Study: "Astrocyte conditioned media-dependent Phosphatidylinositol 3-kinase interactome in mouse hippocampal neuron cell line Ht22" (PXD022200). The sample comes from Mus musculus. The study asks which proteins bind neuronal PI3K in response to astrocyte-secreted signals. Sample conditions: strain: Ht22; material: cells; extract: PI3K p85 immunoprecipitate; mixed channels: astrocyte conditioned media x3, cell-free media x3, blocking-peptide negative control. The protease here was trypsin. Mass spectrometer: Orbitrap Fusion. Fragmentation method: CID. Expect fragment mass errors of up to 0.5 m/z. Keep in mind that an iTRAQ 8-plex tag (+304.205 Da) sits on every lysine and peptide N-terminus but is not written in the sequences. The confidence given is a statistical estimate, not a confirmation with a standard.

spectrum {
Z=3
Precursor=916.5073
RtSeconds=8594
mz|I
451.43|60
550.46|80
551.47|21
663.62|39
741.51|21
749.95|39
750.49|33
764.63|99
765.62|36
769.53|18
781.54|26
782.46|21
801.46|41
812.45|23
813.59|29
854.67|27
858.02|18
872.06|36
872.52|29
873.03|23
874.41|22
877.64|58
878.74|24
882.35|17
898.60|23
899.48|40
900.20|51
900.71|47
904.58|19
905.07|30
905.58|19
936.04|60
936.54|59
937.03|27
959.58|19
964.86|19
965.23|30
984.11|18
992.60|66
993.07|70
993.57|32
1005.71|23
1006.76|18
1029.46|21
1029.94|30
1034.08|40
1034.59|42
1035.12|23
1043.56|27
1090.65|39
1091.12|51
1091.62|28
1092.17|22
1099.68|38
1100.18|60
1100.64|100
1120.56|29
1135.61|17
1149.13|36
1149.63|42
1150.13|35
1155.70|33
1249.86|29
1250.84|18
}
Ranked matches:
1. VISHIWDNNN[+0.9840]PFQITLVK 40%
2. VISHIWDN[+0.9840]NNPFQITLVK 30%
3. VISHIWDNN[+0.9840]NPFQITLVK 25%
Too few site-determining ions to place the modification firmly.
Protein match: Phosphatidylinositol 4,5-bisphosphate 3-kinase catalytic subunit beta isoform (Pik3cb, Q8BTI9) | Observed mass: 2746.500 Da
What each peak is for the leading candidate:
ion	m/z
y1	451.43
y2	550.46
y2 M+1	551.47
y3	663.62
b4	741.51
b10++	749.95
y4	764.63
y4 M+1	765.62
b5 or y12++	854.67
b12++	872.06
y5	877.64
y5 M+1	878.74
b13++	936.04
b14++	992.60
y6	1005.71
y6 M+1	1006.76
b16++	1099.68
b17++	1149.13
b7	1155.70
y8	1249.86
y8 M+1	1250.84